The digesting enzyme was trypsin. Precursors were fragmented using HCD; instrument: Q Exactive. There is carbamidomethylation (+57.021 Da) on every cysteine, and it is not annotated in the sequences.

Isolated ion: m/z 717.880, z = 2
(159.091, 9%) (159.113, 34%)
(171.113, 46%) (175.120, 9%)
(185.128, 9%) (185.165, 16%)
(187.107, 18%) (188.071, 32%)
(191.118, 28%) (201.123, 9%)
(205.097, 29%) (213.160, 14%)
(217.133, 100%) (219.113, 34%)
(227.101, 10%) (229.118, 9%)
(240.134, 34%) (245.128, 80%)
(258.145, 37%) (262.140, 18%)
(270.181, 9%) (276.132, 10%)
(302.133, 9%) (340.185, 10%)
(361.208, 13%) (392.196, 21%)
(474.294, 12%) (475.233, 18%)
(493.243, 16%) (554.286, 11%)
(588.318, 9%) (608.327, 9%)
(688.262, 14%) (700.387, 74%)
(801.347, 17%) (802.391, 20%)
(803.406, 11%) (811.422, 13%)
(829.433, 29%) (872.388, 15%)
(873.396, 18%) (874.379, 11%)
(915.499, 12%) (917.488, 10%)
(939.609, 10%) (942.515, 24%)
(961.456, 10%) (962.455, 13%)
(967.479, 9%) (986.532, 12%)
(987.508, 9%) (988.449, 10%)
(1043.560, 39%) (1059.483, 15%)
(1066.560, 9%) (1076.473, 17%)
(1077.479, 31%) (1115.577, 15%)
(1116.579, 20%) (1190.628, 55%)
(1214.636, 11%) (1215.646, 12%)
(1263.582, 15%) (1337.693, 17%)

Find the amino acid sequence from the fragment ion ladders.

The 2+ precursor at m/z 717.880 corresponds to a neutral mass of 1433.745 Da.

With water plus a proton (19.018) as the starting point, the y ladder from the C-terminus reads:
y2 262.140: +243.122 = possibly D + K, or R + S
y3 361.208: +99.068 = V
y4 474.294: +113.086 = L/I
y6 700.387: +226.093 = possibly E + P
y7 829.433: +129.046 = E
y8 942.515: +113.082 = L/I
y9 1043.560: +101.045 = T
y10 1190.628: +147.068 = F
y11 1337.693: +147.065 = F
Intact peptide (MH+) less the final y ion: 97.06 = P

Take a proton (1.007) as the start and read the b series from the N-terminus:
b2 245.128: +244.121 = possibly F + P, or L/I + M
b3 392.196: +147.068 = F
b4 493.243: +101.047 = T
b? 961.456: +468.213 = a stretch of undetermined residues

These steps get as far as PFFTLE[226.093]LV[243.122], leaving the gaps open. Any L could be I.

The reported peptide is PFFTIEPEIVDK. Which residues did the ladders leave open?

226.093 = PE (calculated 226.095)
243.122 = DK (calculated 243.122)
Calculated mass 1433.744 Da; observed 1433.745 Da.

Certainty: 99%
Fragment ions: y2 = 262.140, y3 = 361.208, y4 = 474.294, y6 = 700.387, y7 = 829.433, y8 = 942.515, y9 = 1043.560, y10 = 1190.628, y11 = 1337.693, b2 = 245.128, b3 = 392.196, b4 = 493.243, b8 = 961.456, y7-H2O = 811.422, b4-H2O = 475.233, b5-H2O = 588.318, a2 = 217.133, internal-IV-CO = 185.165, internal-IV = 213.160, internal-EP = 227.101, internal-IEP = 340.185